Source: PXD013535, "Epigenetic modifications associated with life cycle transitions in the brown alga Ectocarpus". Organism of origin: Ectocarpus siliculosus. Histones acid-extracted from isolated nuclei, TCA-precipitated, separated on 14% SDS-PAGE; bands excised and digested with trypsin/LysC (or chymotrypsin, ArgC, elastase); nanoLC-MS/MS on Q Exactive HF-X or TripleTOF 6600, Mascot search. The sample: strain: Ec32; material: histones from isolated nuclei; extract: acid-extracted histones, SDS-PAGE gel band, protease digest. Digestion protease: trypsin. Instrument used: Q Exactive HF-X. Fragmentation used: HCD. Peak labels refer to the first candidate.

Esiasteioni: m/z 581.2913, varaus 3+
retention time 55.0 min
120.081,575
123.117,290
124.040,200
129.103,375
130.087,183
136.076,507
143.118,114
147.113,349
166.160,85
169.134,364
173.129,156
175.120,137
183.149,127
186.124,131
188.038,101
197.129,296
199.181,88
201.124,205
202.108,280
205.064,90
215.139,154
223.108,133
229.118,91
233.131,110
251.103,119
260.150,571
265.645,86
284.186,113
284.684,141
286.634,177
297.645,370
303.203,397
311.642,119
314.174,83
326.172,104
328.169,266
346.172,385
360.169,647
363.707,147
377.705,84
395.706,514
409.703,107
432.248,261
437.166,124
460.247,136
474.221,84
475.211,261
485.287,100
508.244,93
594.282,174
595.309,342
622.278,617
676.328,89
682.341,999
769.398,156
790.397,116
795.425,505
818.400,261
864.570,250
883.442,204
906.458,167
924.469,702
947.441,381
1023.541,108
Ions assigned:
147.113  y1
303.203  y3
432.248  y4
595.309  y5
682.341  y6
795.425  y7
924.469  y8
1023.541  y9
769.398  y13²⁺
205.064  b2
475.211  b4
622.278  b5
311.642  b5²⁺
360.169  b6²⁺
818.400  b7
409.703  b7²⁺
947.441  b8
474.221  b8²⁺
129.103  y1-H2O
130.087  y1-NH3
906.458  y8-H2O
883.442  b8-CH4SO
594.282  a5
169.134  int(PV-CO)
173.129  int(IS-CO)
197.129  int(PV)
201.124  int(IS)
223.108  int(SY-CO)
229.118  int(VE)
251.103  int(SY)
326.172  int(PVE)
437.166  int(SYEG)
120.081  immonium F
136.076  immonium Y
Sequences that fit: {"GM[+15.9949]NRFPVEISYEGVK": 0.99}
Mods: oxidation on M2; Elemental formula: C77H120N20O24S; Explained intensity: 65%; Backbone bonds with an ion: 11 of 14; Measured neutral mass: 1740.852 Da; Residues whose order the peaks leave open: G1-M2, N3-R4, G13-V14